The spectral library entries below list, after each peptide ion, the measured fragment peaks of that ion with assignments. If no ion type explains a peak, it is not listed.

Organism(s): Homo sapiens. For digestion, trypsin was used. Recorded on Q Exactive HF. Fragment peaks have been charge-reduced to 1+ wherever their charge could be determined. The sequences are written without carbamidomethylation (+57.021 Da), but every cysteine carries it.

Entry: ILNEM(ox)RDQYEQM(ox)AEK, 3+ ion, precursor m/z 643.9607
129.102 72 y1-H2O
130.086 23 y1-NH3
136.076 44 immonium Y
147.113 55 y1
199.180 601 a2
227.175 176 b2
228.134 15 int(LN)
244.093 16 int(NE)
258.145 27 y2-H2O
276.155 27 y2
347.192 29 y3
430.230 21 y4-CH4SO
494.228 21 y4
558.288 11 y5-CH4SO
605.259 12 y5-NH3
622.286 33 y5
687.331 13 y6-CH4SO
751.330 45 y6
843.348 18 y13-H2O(2+)
850.392 25 y7-CH4SO
914.391 41 y7
1042.453 14 y8
1313.580 29 y10
1396.616 94 y11-CH4SO
1460.614 81 y11
1525.659 120 y12-CH4SO
1571.639 23 y12-H2O
1589.658 130 y12
1639.701 999 y13-CH4SO
1686.677 123 y13-NH3
1703.699 928 y13
1752.786 371 y14-CH4SO
1799.763 71 y14-NH3
1816.783 364 y14
Probability: 99%